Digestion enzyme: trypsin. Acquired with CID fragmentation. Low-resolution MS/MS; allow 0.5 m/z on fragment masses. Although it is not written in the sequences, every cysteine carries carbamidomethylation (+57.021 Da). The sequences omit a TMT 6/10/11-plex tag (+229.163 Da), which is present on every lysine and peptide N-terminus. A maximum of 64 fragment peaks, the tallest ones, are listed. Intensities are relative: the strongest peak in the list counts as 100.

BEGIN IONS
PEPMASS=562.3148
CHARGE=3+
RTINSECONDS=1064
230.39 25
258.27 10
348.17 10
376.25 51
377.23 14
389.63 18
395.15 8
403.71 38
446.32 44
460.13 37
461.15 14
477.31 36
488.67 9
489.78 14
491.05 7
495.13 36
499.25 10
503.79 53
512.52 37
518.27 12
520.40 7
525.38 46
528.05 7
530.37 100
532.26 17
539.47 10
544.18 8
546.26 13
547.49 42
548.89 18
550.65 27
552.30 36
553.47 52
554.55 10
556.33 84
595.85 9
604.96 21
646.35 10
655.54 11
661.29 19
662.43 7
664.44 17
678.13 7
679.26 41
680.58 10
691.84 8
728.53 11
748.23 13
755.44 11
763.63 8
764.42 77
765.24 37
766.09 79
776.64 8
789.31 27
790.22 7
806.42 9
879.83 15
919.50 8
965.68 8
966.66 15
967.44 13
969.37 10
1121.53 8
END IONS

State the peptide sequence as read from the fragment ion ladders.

Precursor m/z 562.3148 at 3+ works out to 1683.923 Da neutral mass.

The y ions, taken from the C-terminus, build up from water plus a proton (19.018):
y1 376.25: +357.23 = K(+229.16)
y2 477.31: +101.06 = T
y4 679.26: +201.95 = a gap, perhaps A + M, or D + S, or T + T
The whole peptide (MH+) lies 1005.67 above the last y ion, matching an unassigned stretch

Series: b; read from: N-terminus; start: a proton (1.007):
b? 678.13: +677.12 = an unassigned stretch
b? 806.42: +128.29 = Q
b? 919.50: +113.08 = L/I
b? 1121.53: +202.03 = a gap, perhaps A + M, or D + S, or T + T
How far from the last b ion to MH+ minus water? 545.39 = an unassigned stretch

Between the cleavages of b 919.50 and y 679.26, by the precursor mass: 87.18 = S
Between the cleavages of b 1121.53 and y 679.26, by the precursor mass: 114.85 = D
Between the cleavages of b 1121.53 and y 477.31, by the precursor mass: 87.10 = S

What the steps support is <677.12>QLSDSTK; they leave the rest open. L = Leu or Ile.

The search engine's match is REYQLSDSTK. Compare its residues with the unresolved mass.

677.12 = (+229.16)-REY (calculated 677.370)
The peptide's calculated mass is 1683.920 Da.

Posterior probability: 0.99
Assigned peaks: 556.33 parent-H2O+++; 503.79 b6++; 376.25 y1+; 679.26 y4+; 403.71 b4++; 460.13 b5++; 477.31 y2+; 552.30 b7-H2O++; 789.31 b4-NH3+; 604.96 b8++; 661.29 b3-NH3+ or y4-H2O+; 377.23 y1+ 13C; 546.26 y3-H2O+; 655.54 b9++; 258.27 b2++; 646.35 b9-H2O++; 806.42 b4+; 595.85 b8-H2O++; 1121.53 b7+; 919.50 b5+; 678.13 b3+; 790.22 b4-NH3+ 13C